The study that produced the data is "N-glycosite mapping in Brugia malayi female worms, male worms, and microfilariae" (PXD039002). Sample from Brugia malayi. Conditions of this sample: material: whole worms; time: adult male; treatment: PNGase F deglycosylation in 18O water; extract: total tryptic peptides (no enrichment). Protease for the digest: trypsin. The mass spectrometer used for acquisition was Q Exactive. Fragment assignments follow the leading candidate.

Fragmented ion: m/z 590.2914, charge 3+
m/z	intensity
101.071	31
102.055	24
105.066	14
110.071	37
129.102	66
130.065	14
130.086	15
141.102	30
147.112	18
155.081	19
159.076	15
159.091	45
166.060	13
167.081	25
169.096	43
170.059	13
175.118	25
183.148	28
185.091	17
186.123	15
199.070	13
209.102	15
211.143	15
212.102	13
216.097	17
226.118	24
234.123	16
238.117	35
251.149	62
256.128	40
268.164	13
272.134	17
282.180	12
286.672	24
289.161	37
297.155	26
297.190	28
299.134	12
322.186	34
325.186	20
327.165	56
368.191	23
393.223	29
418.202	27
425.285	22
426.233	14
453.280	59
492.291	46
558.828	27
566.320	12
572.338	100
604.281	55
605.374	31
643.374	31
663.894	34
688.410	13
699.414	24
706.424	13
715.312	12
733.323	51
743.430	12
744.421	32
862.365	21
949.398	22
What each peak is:
  102.06 imm(E)
  110.07 imm(H)
  159.09 imm(W)
  175.12 y1
  251.15 b2
  272.13 y2-17
  289.16 y2
  322.19 b3
  393.22 b4
  418.20 y3
  492.29 b5
  604.28 y4
  605.37 b6
  688.41 b7-18
  706.42 b7
  715.31 y5-18
  733.32 y5
  862.37 y6
  949.40 y7
Best hit: LHAAVLTNSEEWENR
Probability: 99%
PTMs: none
Precursor mass error: -0.9 ppm
Matched intensity: 34%
Bond coverage: 13 of 14
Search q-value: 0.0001
Order not shown by the fragments: L1-H2
Likely interfering peptide: KGPAVPAKPAQAPLASQTAPSAAVK [z=4] - y1 147.11, b2 186.12, b5 453.28, y6 572.34, y7 643.37, y8 744.42